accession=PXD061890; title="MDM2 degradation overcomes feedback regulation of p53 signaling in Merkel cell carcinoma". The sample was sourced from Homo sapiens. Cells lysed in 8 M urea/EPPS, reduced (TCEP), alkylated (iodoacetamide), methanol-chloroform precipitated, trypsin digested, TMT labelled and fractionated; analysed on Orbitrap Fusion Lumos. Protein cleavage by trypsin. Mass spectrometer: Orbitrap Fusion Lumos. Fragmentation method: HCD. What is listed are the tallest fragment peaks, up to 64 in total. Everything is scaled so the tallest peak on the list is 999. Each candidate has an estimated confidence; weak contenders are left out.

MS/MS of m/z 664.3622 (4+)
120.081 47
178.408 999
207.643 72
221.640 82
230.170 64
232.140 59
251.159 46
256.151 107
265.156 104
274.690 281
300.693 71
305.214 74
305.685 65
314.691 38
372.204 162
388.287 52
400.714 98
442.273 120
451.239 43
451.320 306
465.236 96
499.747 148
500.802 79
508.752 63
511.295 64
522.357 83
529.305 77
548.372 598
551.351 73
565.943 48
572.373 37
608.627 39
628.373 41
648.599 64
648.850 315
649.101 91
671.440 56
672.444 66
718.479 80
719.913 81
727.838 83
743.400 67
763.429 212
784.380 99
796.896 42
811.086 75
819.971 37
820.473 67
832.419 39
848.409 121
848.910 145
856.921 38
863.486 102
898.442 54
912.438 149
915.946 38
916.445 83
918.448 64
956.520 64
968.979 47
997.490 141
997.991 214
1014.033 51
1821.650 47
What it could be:
  (tmtpro)-HSVDGESLSSELQQLGLPK(tmtpro), carrying a sodium ion in place of a proton (+21.982 Da) at an undetermined site [very likely, 90%]
Taxon: Homo sapiens
Neutral mass: 2653.420 Da
Explained peaks: [(221.640, "b1^2"), (256.151, "b2-H2O^2"), (265.156, "b2^2"), (274.690, "y2^2"), (305.214, "tag ion"), (305.685, "b3-H2O^2"), (314.691, "b3^2"), (372.204, "b4^2"), (400.714, "b5^2"), (442.273, "b1"), (451.320, "y1"), (465.236, "b6^2"), (499.747, "b7-H2O^2"), (508.752, "b7^2"), (511.295, "b2-H2O"), (529.305, "b2"), (548.372, "y2"), (628.373, "b3"), (718.479, "y4"), (719.913, "y10^2"), (727.838, "b11^2"), (743.400, "b4"), (763.429, "y11^2"), (784.380, "b12^2"), (819.971, "y12^2"), (820.473, "y12^2 iso1"), (848.409, "b13^2"), (848.910, "b13^2 iso1"), (863.486, "y13^2"), (912.438, "b14^2"), (956.520, "y15^2"), (968.979, "b15^2"), (997.490, "b16^2"), (997.991, "b16^2 iso1"), (1014.033, "y16^2")]